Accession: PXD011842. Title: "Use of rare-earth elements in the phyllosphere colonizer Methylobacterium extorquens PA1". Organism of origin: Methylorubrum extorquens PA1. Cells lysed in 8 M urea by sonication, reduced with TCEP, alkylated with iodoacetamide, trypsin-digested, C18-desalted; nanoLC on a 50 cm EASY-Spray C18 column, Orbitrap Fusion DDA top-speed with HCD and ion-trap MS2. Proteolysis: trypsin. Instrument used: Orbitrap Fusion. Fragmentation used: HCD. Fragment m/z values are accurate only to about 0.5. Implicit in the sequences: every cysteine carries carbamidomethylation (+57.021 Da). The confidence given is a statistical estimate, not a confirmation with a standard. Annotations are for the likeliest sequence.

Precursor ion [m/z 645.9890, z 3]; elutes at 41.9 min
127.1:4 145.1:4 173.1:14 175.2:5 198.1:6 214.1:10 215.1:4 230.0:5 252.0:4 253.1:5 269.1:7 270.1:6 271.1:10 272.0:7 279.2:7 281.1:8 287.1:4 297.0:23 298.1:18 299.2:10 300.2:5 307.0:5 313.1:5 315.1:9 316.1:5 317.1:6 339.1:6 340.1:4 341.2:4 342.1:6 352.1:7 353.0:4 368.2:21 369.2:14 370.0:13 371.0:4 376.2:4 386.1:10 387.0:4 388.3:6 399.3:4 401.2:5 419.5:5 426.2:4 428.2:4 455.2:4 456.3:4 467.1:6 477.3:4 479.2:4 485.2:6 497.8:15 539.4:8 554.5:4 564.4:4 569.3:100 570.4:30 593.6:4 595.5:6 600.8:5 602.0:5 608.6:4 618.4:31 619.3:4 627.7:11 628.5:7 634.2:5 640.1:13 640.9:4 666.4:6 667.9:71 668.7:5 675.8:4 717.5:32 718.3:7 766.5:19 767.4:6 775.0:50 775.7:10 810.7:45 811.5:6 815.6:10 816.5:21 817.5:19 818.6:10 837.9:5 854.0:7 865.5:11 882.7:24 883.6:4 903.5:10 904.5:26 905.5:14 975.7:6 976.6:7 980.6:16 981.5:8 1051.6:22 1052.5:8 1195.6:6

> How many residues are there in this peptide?
The peptide has 19 residues.

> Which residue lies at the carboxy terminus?
R (arginine).

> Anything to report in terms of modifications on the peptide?
No.

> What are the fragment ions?
175.2: y1 +R
401.2: y3 +PE
569.3: y5 +PA
497.8: y9++
554.5: y10++ +I
618.4: y11++ +Q
667.9: y12++ +V
717.5: y13++ +V
775.0: y14++ +D
810.7: y15++ +A
854.0: y16++ +S
882.7: y17++ +G
173.1: b2 +GD
230.0: b3 +G
317.1: b4 +S
388.3: b5 +A
1195.6: b12
485.2: b6-H2O
145.1: a2
640.1: prec-H2O+++
570.4: y5 isotope

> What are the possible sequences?
GDGSADVVQIRPGDPAPER
Match confidence: 99%

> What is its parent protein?
Ribonuclease D (KEC54_14155, A0AAX3W990), residues 49 to 67; number of other genes with the same peptide: 1.